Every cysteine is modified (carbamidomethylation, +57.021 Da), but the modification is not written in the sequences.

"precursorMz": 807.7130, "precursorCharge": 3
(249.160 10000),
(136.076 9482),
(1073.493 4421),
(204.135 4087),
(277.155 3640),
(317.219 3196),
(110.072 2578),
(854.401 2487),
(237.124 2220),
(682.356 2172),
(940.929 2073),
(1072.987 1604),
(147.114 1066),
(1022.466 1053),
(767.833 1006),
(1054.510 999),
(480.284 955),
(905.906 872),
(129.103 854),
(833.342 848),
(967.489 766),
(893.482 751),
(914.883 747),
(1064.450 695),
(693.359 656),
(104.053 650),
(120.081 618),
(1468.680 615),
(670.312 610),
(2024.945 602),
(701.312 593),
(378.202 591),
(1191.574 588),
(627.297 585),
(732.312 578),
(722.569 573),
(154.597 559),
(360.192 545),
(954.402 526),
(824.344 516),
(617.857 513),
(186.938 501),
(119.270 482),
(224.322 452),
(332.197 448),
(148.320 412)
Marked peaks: Imm-M (104.053); Imm-H (110.072); Imm-F (120.081); y1-18 (129.103); Imm-Y (136.076); y1 (147.114); y2 (204.135); a2 (249.160); b2 (277.155); y3 (317.219); b3-18 (360.192); b3 (378.202); y4 (480.284); b5-18 (670.312); y6 (682.356); y8 (854.401); b15^2 (905.906); y16^2 (940.929); y9 (967.489); y17^2 (1022.466); y10 (1054.510); y18^2 (1072.987); y11 (1191.574)
First choice: LYTYFEHFEHSLGN[+0.9840]AMYLGK [possible]; else LYTYFEHFEHSLGN[+0.9840]AMYIGK [possible]
Measured neutral mass: 2420.117 Da

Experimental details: Origin (species): Periplaneta americana. Conditions of this sample: material: brain tissue; treatment: commercial pesticide (Laxman Rekha). The digest was prepared with trypsin. Precursors were fragmented using HCD; instrument: Q Exactive.